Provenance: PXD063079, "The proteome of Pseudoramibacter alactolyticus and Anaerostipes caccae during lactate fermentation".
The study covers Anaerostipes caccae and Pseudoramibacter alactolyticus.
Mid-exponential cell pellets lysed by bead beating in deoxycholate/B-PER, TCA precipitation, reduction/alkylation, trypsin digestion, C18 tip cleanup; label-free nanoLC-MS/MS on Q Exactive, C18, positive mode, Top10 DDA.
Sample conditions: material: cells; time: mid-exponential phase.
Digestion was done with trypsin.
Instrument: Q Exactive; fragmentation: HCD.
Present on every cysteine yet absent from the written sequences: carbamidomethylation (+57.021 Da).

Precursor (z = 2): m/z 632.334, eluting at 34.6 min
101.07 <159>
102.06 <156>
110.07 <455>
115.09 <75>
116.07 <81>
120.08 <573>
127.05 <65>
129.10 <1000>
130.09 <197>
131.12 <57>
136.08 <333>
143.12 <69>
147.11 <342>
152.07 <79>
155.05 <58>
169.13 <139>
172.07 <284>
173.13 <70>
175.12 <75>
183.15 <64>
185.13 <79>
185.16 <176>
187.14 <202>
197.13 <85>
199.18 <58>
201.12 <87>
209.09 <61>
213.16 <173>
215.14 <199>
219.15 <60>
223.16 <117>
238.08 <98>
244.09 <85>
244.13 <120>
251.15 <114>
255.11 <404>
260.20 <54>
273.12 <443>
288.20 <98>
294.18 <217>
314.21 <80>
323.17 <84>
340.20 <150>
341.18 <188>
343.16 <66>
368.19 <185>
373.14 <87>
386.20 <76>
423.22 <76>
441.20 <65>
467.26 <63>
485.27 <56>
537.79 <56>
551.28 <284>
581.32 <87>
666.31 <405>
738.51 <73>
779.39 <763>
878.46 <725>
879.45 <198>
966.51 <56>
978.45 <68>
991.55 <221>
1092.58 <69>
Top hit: GNTLVIDGAEFK - high, 99%
Mods: none
Chemical formula: C56H90N14O19
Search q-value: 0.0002
Observed mass: 1262.653 Da
Identified fragments: Imm-E at 102.06, Imm-F at 120.08, y1-H2O at 129.10, y1-NH3 at 130.09, y1 at 147.11, b2-NH3 at 155.05, b2 at 172.07, int. LV-CO at 185.16, int. TL-CO at 187.14, int. TL-H2O at 197.13, int. LV at 213.16, int. TL at 215.14, int. DGA at 244.09, b3-H2O at 255.11, b3 at 273.12, y2 at 294.18, int. TLV at 314.21, b4-H2O at 368.19, int. DGAE at 373.14, b4 at 386.20, y3 at 423.22, b5-H2O at 467.26, b5 at 485.27, y10-H2O++ at 537.79, y5 at 551.28, y6 at 666.31, y7 at 779.39, y8 at 878.46, y9 at 991.55